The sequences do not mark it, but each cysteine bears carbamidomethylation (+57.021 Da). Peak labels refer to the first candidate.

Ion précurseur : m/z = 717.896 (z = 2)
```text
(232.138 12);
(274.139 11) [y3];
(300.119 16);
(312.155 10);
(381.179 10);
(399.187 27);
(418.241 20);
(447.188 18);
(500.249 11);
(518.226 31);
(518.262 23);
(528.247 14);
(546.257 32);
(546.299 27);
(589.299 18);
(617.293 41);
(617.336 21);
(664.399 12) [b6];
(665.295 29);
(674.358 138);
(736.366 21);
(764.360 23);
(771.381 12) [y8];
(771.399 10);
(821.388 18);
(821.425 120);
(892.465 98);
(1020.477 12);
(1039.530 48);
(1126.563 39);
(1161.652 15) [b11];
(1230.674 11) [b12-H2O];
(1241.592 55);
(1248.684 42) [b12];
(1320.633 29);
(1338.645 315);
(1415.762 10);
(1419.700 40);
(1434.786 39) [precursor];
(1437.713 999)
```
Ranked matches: {"EKPLPVPESIASPA": "60%"}
Observed mass: 1433.777 Da

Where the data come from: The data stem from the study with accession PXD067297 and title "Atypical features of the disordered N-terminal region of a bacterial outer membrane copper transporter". Organism(s): Caulobacter vibrioides NA1000. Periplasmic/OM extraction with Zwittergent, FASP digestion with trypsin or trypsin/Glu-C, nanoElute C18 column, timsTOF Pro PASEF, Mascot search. Recorded for this sample: strain: NA1000; medium: PYE. The proteins were cleaved with trypsin. Measurements were performed with timsTOF Pro as the instrument.